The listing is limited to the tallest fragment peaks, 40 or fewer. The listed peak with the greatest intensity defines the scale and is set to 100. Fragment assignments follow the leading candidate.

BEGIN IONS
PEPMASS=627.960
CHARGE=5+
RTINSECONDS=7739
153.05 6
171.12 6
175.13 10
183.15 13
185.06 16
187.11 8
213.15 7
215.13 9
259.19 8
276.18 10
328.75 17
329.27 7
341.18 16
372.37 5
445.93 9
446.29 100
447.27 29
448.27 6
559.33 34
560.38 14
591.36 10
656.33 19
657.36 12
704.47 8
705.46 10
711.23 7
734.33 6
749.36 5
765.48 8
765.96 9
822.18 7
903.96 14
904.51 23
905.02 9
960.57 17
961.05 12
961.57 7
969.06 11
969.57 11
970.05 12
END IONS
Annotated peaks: 175.13 = y1 +R; 276.18 = y2 +T; 446.29 = y4 +GI; 559.33 = y5 +L; 656.33 = y6 +P; 328.75 = y6(2+); 213.15 = b2 +LV; 341.18 = b3 +Q; 171.12 = b3(2+); 591.36 = b5 +IH; 704.47 = b6 +I; 765.48 = b14(2+); 903.96 = b16(2+) +YN; 960.57 = b17(2+) +L; 259.19 = y2-NH3; 969.57 = y9-H2O; 185.06 = a2; 447.27 = y4 13C; 560.38 = y5 13C
ID: LVQIHIPRLSISGDYNLKTLMSPLGITR (prob. 0.90)
Explained intensity: 64%
Backbone bonds with an ion: 12 of 27
Measured neutral mass: 3134.764 Da
Order not shown by the fragments: L1-V2, I4-H5, P7-D14, Y15-N16, K18-S22, G25-I26

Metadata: Sample from Mus musculus. The digesting enzyme was trypsin. Fragments were measured at unit resolution, so match them within 0.5 m/z.